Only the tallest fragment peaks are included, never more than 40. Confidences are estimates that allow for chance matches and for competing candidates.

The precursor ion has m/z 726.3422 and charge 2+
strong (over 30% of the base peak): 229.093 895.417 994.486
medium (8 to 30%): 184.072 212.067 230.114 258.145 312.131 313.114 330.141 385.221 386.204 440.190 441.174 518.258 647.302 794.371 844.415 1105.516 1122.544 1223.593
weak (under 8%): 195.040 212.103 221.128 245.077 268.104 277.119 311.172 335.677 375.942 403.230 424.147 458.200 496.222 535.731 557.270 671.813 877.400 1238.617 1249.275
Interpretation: NNTQVTFEDQQK (confidence 99%)
Precursor mass error: +0.7 ppm
Bond coverage: 8 of 11
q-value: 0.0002
Protein's organism: Saccharomyces cerevisiae
Measured neutral mass: 1450.670 Da
Order taken from the database: Q10-K12
Fragment annotation: 403.230 -> y3 +QQK | 518.258 -> y4 +D | 647.302 -> y5 +E | 794.371 -> y6 +F | 895.417 -> y7 +T | 994.486 -> y8 +V | 1122.544 -> y9 +Q | 1223.593 -> y10 +T | 229.093 -> b2 +NN | 330.141 -> b3 +T | 458.200 -> b4 +Q | 557.270 -> b5 +V | 258.145 -> y2-17 | 385.221 -> y3-18 | 386.204 -> y3-17 | 877.400 -> y7-18 | 1105.516 -> y9-17 | 212.067 -> b2-17 | 312.131 -> b3-18 | 313.114 -> b3-17 | 440.190 -> b4-18 | 441.174 -> b4-17 | 212.103 -> int(TQ-18) | 230.114 -> int(TQ) | 245.077 -> int(ED) | 277.119 -> int(FE)

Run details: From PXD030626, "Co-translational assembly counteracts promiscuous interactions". organism=Saccharomyces cerevisiae. Proteins were subjected to digestion with trypsin. Note that the instrument was Orbitrap Fusion Lumos. Fragment m/z values are singly charged equivalents where a charge could be assigned, and as recorded otherwise.